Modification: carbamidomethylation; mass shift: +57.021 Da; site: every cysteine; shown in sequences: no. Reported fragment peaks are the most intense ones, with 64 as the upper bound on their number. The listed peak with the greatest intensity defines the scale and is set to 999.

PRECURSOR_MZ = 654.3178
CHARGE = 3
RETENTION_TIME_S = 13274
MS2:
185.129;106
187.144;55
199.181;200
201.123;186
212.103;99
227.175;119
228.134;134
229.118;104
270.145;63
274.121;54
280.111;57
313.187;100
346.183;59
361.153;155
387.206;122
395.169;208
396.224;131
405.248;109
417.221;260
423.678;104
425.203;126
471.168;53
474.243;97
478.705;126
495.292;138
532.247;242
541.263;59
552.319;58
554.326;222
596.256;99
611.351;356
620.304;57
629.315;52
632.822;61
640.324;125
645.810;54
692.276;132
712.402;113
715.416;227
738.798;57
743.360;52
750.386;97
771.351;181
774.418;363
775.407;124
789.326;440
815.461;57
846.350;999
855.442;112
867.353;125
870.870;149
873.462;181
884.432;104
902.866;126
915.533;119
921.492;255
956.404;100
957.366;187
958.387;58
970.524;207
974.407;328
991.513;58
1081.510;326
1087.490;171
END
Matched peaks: y3 +GNR (346.183); y4 +A (417.221); y5 +D (532.247); y6 +C (692.276); y7 +P (789.326); y7^2 (395.169); y8 +G (846.350); y8^2 (423.678); y9 +Q (974.407); y10 +L (1087.490); b2 +AI (185.129); b3 +Q (313.187); b8 (873.462); y9-18 (956.404); y9-17 (957.366); y9-18^2 (478.705); b4-18 (396.224); b5-18 (495.292); b8-18 (855.442); int(LL-28) (199.181); int(TV) (201.123); int(LL) (227.175); int(CL) (274.121); int(SCL) (361.153); int(CLL) (387.206)
Peptide call: AIQTVSCLLQGPCDAGNR picked at isotope +1
Confidence: probable
Formula: C79H134N26O28S2 | Calculated monoisotopic mass: 1958.9302 Da | Share of listed intensity explained: 51% | Bond coverage: 10 of 17 | Source protein: Protein unc-45 homolog A (UNC45A, Q9H3U1) | Organism: Homo sapiens | Precursor neutral mass: 1959.932 Da (M+1 peak) | Residues the ladder does not order: A1-I2, T4-L8, G16-R18

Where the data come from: Organism of origin: Homo sapiens. Sample details: material: cell lysate tryptic digest; method: 1D RP UHPLC-MS/MS, 600 min gradient. Proteins were cut into peptides with trypsin. The fragments were produced by HCD.